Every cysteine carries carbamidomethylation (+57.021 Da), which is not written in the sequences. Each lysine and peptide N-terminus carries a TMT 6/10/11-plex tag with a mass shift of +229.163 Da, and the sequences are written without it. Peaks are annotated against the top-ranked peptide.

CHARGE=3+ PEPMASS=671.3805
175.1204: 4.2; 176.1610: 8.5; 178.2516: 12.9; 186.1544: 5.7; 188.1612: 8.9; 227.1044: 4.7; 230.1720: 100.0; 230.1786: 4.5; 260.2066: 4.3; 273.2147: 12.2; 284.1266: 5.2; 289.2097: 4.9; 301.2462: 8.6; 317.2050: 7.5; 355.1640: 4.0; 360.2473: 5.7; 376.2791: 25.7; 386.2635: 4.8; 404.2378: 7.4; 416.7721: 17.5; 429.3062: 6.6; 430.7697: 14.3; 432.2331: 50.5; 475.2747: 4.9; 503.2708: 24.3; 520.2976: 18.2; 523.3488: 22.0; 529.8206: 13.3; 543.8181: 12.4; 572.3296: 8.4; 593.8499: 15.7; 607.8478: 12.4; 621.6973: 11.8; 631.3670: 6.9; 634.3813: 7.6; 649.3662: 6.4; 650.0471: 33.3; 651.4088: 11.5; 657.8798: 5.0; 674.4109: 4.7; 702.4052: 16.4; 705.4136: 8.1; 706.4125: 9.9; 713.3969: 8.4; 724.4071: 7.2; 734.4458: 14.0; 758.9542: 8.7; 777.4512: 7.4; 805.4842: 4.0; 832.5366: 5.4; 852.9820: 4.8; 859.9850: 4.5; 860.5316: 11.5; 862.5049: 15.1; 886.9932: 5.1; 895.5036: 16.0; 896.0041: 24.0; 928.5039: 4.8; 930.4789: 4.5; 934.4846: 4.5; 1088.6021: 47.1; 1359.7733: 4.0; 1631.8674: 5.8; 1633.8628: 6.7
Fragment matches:
y1 +K: 376.28
y2 +F: 523.35
y3 +Q: 651.41
b1 +S: 317.21
b2 +D: 432.23
b3 +A: 503.27
b4 +K: 860.53
b4^2: 430.77
b6^2 +PE: 543.82
b7^2 +G: 572.33
b8^2 +A: 607.85
y3-NH3: 634.38
y4-CH4SO: 734.45
y5-CH4SO: 805.48
y6-CH4SO: 862.50
y8-CH4SO: 1088.60
a1: 289.21
a2: 404.24
a3: 475.27
a4: 832.54
prec-CH4SO^3: 650.05
internal PEG: 284.13
internal PEGA: 355.16
intact tag: 230.17
Match: SDAKPEGAM(+15.99)QFK (near certain, 99%)
Mods: oxidation on M9
Molecular formula: C80[13C]12H149N18[15N]3O26S
Calculated mass: 2011.1017 Da
Error: +8.9 ppm
Bonds covered: 10 of 11
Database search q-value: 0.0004
Protein match: DUF169 domain-containing protein (Dhaf_2252, B8FSS2)
Precursor neutral mass: 2011.120 Da
Order not fixed by the main ion series: P5-E6

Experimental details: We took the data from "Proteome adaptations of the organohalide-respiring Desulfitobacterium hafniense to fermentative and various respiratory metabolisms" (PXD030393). The sample originates from Desulfitobacterium hafniense DCB-2. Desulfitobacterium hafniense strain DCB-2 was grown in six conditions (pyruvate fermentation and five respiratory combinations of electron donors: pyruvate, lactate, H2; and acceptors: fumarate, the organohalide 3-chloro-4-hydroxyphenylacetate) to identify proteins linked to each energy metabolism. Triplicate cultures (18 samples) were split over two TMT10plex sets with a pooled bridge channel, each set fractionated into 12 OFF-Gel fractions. Experimental condition: strain: DCB-2; material: cells; extract: OFF-Gel peptide fraction; fraction: 07. Proteins were digested with trypsin. MS/MS on Orbitrap Fusion Lumos, fragmentation by HCD.